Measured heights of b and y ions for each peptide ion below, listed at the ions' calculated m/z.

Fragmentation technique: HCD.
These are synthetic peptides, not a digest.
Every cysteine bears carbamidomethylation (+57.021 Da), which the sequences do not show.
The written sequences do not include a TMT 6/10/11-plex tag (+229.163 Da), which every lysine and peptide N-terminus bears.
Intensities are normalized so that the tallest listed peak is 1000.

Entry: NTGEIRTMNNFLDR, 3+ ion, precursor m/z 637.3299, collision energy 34
175.12	710 = y1
290.15	30 = y2
344.21	60 = b1
403.23	30 = y3
445.26	40 = b2
450.76	90 = b6++
501.28	20 = b7++
502.28	70 = b3
550.30	50 = y4
583.79	20 = y9++
623.82	90 = b9++
631.32	840 = b4
640.33	1000 = y10++
664.34	50 = y5
680.85	230 = b10++
733.36	30 = y12++
744.41	40 = b5
754.38	130 = b11++
778.38	70 = y6
783.89	30 = y13++
810.92	50 = b12++
868.44	430 = b13++
909.42	50 = y7
1010.47	70 = y8

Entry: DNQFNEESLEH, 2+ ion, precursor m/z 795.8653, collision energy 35
156.08	1000 = y1
285.12	150 = y2
345.20	110 = b1
398.20	40 = y3
459.24	70 = b2
485.24	50 = y4
587.30	220 = b3
614.28	10 = y5
734.37	170 = b4
848.41	130 = b5
977.45	130 = b6
1106.50	130 = b7
1193.53	150 = b8
1306.61	40 = b9
1435.65	70 = b10

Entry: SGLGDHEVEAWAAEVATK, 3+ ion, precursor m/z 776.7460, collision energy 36
317.20	30 = b1
374.22	20 = b2
376.28	450 = y1
398.71	460 = b6++
463.23	1000 = b7++
477.32	360 = y2
487.31	80 = b3
512.77	360 = b8++
544.33	40 = b4
548.36	500 = y3
577.29	570 = b9++
612.81	380 = b10++
647.43	250 = y4
659.36	490 = b5
705.85	20 = b11++
741.36	100 = b12++
776.47	140 = y5
796.42	90 = b6
847.51	180 = y6
918.55	120 = y7
925.46	70 = b7
926.46	60 = b16++
1024.53	40 = b8
1104.63	30 = y8
1153.57	20 = b9
1224.61	30 = b10